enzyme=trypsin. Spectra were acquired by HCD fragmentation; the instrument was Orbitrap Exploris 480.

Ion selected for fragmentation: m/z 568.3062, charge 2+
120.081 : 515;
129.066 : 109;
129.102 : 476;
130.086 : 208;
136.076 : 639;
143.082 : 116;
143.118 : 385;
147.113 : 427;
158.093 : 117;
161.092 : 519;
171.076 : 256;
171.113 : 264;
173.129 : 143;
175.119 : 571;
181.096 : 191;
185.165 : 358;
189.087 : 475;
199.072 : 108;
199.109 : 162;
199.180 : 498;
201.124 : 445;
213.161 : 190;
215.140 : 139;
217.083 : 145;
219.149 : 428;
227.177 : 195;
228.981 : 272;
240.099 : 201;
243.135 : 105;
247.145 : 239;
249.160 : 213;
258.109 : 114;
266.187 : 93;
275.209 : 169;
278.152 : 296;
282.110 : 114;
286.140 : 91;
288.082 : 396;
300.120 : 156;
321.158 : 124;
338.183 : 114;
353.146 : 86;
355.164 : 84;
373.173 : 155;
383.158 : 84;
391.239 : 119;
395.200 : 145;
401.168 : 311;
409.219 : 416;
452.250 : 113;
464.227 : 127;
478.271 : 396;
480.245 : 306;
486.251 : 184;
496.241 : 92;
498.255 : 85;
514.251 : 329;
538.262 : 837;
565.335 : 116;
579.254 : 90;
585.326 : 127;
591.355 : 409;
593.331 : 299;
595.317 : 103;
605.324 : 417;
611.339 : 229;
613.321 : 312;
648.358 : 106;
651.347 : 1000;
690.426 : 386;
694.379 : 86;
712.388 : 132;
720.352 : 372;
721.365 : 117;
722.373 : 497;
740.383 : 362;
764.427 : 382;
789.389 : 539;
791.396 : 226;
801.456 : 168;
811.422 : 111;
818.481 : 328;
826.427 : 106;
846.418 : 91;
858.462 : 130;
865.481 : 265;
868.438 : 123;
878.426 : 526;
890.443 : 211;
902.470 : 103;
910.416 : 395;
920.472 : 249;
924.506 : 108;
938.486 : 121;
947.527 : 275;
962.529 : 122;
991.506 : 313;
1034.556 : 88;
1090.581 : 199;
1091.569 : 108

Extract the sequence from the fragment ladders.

The neutral mass of the precursor (m/z 568.3062, 2+) is 1134.598 Da.

The y ions, taken from the C-terminus, build up from water plus a proton (19.018):
y1 147.113: +128.095 = K
y2 278.152: +131.039 = M
y3 391.239: +113.087 = L/I
y4 478.271: +87.032 = S
y5 591.355: +113.084 = L/I
y6 690.426: +99.071 = V
y7 818.481: +128.055 = Q
y8 947.527: +129.046 = E
y9 1034.556: +87.029 = S
The gap from the last y ion to the whole peptide (MH+) is 101.05, which corresponds to T

b ladder, read from the N-terminal end, beginning with a proton (1.007):
b2 189.087: +188.080 = a gap that fits G + M, or S + T (order open)
b 858.462: +669.375 = a gap of unknown composition
How far from the last b ion to MH+ minus water? 259.13 = a gap that fits K + M (order open)

The matched peptide is TSEQVLSLMK, calculated mass 1134.595 Da. The mass differences alone cannot distinguish L from I.

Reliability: confident
Fragment annotation: 129.102: y1-H2O, 130.086: y1-NH3, 147.113: y1, 161.092: a2, 171.076: b2-H2O, 189.087: b2, 278.152: y2, 300.120: b3-H2O, 391.239: y3, 478.271: y4, 591.355: y5, 690.426: y6, 801.456: y7-NH3, 818.481: y7, 858.462: b8, 947.527: y8, 1034.556: y9